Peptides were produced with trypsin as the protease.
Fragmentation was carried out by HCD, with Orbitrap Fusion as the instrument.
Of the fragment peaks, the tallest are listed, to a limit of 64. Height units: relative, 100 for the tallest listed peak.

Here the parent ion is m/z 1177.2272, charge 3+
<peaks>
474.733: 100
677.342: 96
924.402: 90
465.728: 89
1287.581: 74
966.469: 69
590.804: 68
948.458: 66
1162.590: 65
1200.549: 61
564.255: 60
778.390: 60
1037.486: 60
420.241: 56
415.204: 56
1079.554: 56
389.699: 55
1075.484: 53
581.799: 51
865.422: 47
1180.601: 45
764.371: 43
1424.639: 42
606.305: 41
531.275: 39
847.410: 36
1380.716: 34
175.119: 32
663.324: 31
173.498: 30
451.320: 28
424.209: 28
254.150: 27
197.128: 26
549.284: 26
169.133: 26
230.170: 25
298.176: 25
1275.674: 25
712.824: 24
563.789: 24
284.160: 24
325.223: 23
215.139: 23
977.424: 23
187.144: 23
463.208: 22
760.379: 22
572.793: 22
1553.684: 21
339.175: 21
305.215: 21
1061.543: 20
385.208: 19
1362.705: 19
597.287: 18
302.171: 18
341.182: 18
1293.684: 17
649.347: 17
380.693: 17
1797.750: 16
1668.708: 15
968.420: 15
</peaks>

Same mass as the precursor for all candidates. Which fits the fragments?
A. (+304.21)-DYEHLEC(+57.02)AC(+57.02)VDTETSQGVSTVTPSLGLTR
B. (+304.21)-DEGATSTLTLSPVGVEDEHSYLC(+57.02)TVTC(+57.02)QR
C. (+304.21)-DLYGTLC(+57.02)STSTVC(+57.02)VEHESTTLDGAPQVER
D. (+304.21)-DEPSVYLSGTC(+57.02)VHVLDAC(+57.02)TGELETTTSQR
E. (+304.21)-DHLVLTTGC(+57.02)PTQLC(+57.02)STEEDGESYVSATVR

Option B, (+304.21)-DEGATSTLTLSPVGVEDEHSYLC(+57.02)TVTC(+57.02)QR. Number of matched b and y ions: 3 for A, 27 for B, 2 for C, 3 for D and 2 for E.

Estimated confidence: very high
Explained peaks:
y1	175.12
y3	463.21
y4	564.26
y5	663.32
y6	764.37
y7	924.40
y8	1037.49
y9	1200.55
y10	1287.58
y11	1424.64
y11++	712.82
y12	1553.68
y13	1668.71
y14	1797.75
y16++	977.42
y18++	1075.48
b1	420.24
b2	549.28
b3	606.31
b4	677.34
b5	778.39
b6	865.42
b7	966.47
b8	1079.55
b9	1180.60
b10	1293.68
b11	1380.72
y16-H2O++	968.42
b2-H2O	531.28
b5-H2O	760.38
b6-H2O	847.41
b7-H2O	948.46
b8-H2O	1061.54
b9-H2O	1162.59
b10-H2O	1275.67
b11-H2O	1362.71
a4	649.35
internal PV-CO	169.13
internal TL-CO	187.14
internal PV	197.13
internal TL	215.14
internal PVG	254.15
internal SPV	284.16
internal LSP	298.18
internal STL	302.17
internal SPVG	341.18
internal VGVE	385.21
internal PVGVED	597.29
intact tag	305.22